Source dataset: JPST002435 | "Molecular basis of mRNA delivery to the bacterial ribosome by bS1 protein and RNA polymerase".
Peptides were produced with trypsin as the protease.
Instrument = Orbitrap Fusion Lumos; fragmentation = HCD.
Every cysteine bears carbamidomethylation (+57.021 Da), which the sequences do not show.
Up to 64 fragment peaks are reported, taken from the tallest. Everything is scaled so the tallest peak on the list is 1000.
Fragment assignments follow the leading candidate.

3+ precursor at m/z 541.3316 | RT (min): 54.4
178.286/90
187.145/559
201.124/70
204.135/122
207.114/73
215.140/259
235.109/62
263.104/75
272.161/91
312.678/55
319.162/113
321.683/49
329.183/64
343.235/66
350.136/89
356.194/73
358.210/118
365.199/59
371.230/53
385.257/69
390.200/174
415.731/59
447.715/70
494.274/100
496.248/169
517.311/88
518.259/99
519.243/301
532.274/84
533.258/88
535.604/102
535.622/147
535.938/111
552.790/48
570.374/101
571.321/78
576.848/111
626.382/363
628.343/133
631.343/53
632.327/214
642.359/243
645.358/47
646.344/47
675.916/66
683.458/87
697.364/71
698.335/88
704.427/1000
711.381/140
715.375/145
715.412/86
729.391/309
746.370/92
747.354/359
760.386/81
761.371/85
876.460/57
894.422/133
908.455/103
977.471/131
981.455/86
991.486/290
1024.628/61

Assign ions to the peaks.
m/z 385.257: y3
m/z 570.374: y5
m/z 683.458: y6
m/z 1024.628: y9
m/z 576.848: y10^2
m/z 626.382: y11^2
m/z 675.916: y12^2
m/z 704.427: y13^2
m/z 215.140: b2
m/z 272.161: b3
m/z 371.230: b4
m/z 187.145: a2
m/z 343.235: a4

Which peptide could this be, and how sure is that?
TLGVVQNNIIGKPIR [confident, 99%]

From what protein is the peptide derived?
Putative uric acid sigma-54-dependent transcriptional regulator UacR (uacR, Q46802), residues 192 to 206.

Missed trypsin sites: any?
None were missed.

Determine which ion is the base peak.
That's y13^2 at m/z 704.427, in other words the last 13 residues (GVVQNNIIGKPIR), charge 2+.

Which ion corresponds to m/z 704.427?
The m/z 704.427 peak is y13^2, meaning the last 13 residues (GVVQNNIIGKPIR), charge 2+.